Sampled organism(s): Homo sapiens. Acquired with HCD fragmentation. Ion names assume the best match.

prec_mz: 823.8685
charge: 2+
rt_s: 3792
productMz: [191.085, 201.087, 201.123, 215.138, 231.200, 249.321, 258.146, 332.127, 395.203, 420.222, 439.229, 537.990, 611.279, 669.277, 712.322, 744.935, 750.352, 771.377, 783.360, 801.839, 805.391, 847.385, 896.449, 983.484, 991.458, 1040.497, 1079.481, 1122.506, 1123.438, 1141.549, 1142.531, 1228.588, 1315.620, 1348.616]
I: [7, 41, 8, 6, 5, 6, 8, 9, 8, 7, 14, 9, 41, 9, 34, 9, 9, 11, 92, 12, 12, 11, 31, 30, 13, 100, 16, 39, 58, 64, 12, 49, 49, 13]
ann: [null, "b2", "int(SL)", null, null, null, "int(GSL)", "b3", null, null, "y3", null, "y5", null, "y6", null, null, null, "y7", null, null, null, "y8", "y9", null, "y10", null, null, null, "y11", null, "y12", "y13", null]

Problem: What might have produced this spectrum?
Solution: AEMSSTGSLATGDYTR
Posterior probability: 99%